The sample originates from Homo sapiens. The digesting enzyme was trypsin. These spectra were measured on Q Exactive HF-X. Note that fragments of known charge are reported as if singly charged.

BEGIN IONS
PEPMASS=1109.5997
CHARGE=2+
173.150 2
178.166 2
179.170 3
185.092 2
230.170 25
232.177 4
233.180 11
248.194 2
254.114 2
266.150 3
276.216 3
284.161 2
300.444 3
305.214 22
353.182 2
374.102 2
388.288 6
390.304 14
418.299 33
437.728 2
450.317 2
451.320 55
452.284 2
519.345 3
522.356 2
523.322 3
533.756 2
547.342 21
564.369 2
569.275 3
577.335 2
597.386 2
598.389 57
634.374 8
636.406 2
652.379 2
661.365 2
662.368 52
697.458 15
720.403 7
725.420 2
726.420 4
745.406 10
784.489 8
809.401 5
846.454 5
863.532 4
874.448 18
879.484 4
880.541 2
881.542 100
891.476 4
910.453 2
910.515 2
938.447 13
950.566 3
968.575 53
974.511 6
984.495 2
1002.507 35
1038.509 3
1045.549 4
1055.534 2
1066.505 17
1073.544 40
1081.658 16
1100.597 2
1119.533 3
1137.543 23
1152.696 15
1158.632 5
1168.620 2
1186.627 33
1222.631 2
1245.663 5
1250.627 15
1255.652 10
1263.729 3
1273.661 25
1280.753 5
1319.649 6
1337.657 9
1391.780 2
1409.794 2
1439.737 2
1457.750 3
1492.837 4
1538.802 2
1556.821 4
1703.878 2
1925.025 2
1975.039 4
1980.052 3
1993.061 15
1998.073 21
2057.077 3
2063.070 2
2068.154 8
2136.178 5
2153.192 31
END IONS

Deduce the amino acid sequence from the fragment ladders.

Precursor neutral mass is 2217.185 Da (m/z 1109.5997, charge state 2+).

Stepping through the y ions from the C-terminus, beginning from water plus a proton (19.018):
y1 451.320: +432.302 = K(+304.21)
y2 598.389: +147.069 = F
y3 697.458: +99.069 = V
y4 784.489: +87.031 = S
y5 881.542: +97.053 = P
y6 968.575: +87.033 = S
y7 1081.658: +113.083 = L/I
y8 1152.696: +71.038 = A
y9 1280.753: +128.057 = Q
y10 1409.794: +129.041 = E
y11 1556.821: +147.027 = M(+15.99)
Final y -> MH+: 661.37 = an unresolved gap

b series, read from the N-terminus, starting from a proton (1.007):
b1 418.299: +417.292 = L/I with the terminal +304.21
b2 547.342: +129.043 = E
b3 662.368: +115.026 = D
b4 809.401: +147.033 = M(+15.99)
b5 938.447: +129.046 = E
b6 1066.505: +128.058 = Q
b7 1137.543: +71.038 = A
b8 1250.627: +113.084 = L/I
b9 1337.657: +87.030 = S

The peptide that matches is [+304.2071]-LEDM[+15.9949]EQALSPSVFK[+304.2071], with a calculated mass of 2217.185 Da. These steps cannot tell L from I.

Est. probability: 99%
Interpreted peaks: 185.092 = internal SP, 266.150 = internal PSV-H2O, 284.161 = internal PSV, 305.214 = whole tag, 390.304 = a1+, 418.299 = b1+, 451.320 = y1+, 519.345 = a2+, 547.342 = b2+, 598.389 = y2+, 634.374 = a3+, 662.368 = b3+, 697.458 = y3+, 745.406 = b4-CH4SO+, 784.489 = y4+, 809.401 = b4+, 863.532 = y5-H2O+, 874.448 = b5-CH4SO+, 881.542 = y5+, 910.453 = a5+, 938.447 = b5+, 950.566 = y6-H2O+, 968.575 = y6+, 1002.507 = b6-CH4SO+, 1038.509 = a6+, 1066.505 = b6+, 1073.544 = b7-CH4SO+, 1081.658 = y7+, 1100.597 = prec-H2O++, 1119.533 = b7-H2O+, 1137.543 = b7+, 1152.696 = y8+, 1186.627 = b8-CH4SO+, 1222.631 = a8+, 1250.627 = b8+, 1263.729 = y9-NH3+, 1273.661 = b9-CH4SO+, 1280.753 = y9+, 1319.649 = b9-H2O+, 1337.657 = b9+, 1391.780 = y10-H2O+, 1409.794 = y10+, 1457.750 = b11-CH4SO+, 1492.837 = y11-CH4SO+, 1556.821 = y11+, 1703.878 = b13-CH4SO+